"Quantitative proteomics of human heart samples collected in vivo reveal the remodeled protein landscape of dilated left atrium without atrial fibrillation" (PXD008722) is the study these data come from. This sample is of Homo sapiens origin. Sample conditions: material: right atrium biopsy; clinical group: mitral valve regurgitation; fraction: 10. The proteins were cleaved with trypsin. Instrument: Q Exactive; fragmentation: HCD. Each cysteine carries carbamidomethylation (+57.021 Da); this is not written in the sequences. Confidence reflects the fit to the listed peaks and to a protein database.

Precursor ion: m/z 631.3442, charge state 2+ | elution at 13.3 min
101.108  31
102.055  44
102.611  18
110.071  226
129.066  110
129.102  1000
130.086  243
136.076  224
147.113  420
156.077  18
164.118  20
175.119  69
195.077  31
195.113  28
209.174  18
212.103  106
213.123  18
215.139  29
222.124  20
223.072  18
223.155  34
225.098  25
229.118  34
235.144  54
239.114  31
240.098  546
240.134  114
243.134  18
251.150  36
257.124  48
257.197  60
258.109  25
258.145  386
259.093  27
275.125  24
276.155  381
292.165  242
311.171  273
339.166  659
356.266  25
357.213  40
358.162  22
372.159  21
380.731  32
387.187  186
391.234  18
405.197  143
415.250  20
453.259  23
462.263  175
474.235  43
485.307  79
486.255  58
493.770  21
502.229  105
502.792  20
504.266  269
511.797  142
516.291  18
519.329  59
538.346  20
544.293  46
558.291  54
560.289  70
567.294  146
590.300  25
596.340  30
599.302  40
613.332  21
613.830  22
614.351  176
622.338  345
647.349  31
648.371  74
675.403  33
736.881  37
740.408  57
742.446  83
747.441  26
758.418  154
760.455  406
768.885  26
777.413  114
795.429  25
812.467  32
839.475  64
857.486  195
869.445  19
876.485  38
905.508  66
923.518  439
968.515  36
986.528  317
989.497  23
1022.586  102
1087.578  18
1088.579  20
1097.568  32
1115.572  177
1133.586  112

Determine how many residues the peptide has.
10 residues long.

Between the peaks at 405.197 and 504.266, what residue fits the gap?
gap=99.069; residue=valine (V); residue mass=99.068

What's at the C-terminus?
The residue is lysine (K).

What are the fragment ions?
147.11 [y1 +K], 276.16 [y2 +E], 405.20 [y3 +E], 504.27 [y4 +V], 760.46 [y6 +KK], 380.73 [y6++], 923.52 [y7 +Y], 462.26 [y7++], 1022.59 [y8 +V], 511.80 [y8++], 240.10 [b2 +[-17.0265]-QQ], 339.17 [b3 +V], 502.23 [b4 +Y], 758.42 [b6 +KK], 857.49 [b7 +V], 986.53 [b8 +E], 493.77 [b8++], 1115.57 [b9 +E], 558.29 [b9++], 129.10 [y1-H2O], 130.09 [y1-NH3], 258.15 [y2-H2O], 387.19 [y3-H2O], 486.26 [y4-H2O], 614.35 [y5-H2O], 742.45 [y6-H2O], 905.51 [y7-H2O], 453.26 [y7-H2O++], 502.79 [y8-H2O++], 223.07 [b2-NH3], 740.41 [b6-H2O], 839.48 [b7-H2O], 968.52 [b8-H2O], 1097.57 [b9-H2O], 212.10 [a2], 311.17 [a3], 474.24 [a4], 1087.58 [a9], 622.34 [precursor-H2O++], 229.12 [internal VE], 257.20 [internal KK], 259.09 [internal EE], 292.17 [internal YK], 356.27 [internal KKV], 357.21 [internal KVE], 358.16 [internal VEE], 391.23 [internal VYK], 485.31 [internal KKVE], 519.33 [internal VYKK], 101.11 [imm K], 102.06 [imm E], 136.08 [imm Y], 1088.58 [a9 isotope]

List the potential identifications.
[-17.0265]-QQVYKKVEEK [99%]

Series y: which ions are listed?
y1, y2, y3, y4, y6, y7 and y8.

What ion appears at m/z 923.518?
m/z 923.518 is labelled y7, which refers to the last 7 residues (YKKVEEK), charge 1+.